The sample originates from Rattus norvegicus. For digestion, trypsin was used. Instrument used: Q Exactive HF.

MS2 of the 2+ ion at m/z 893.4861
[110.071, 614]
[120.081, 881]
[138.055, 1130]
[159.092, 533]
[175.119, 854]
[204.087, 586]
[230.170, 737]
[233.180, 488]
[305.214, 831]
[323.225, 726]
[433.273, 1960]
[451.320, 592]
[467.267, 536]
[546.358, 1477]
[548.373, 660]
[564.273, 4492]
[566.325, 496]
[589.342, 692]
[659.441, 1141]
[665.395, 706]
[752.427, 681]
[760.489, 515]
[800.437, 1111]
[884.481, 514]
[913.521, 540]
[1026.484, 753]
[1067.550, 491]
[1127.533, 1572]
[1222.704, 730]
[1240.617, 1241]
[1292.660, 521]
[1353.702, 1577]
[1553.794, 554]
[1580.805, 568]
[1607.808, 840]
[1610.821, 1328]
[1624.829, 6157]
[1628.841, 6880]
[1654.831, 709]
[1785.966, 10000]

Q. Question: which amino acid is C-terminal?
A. Arginine, R.

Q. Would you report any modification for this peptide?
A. Yes, the peptide is modified: a TMTpro tag on the N-terminus.

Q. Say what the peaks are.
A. F immonium at 120.081 | y1 at 175.119 | whole tag at 305.214 | b1 at 433.273 | b2 at 546.358 | y5 at 564.273 | b3 at 659.441 | b4 at 760.489 | precursor-H2O++ at 884.481 | y9 at 1026.484 | y10 at 1127.533 | b8 at 1222.704 | y11 at 1240.617 | y12 at 1353.702 | precursor at 1785.966

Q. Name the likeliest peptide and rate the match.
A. [+304.2071]-QLITSFLDSSQSR
Match probability: 0.99

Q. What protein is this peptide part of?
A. Reelin (Reln, P58751), residues 758 to 770.

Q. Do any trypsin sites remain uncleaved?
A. No missed sites.

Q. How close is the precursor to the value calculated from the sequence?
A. We calculate m/z 893.4869, so the error is -0.9 ppm.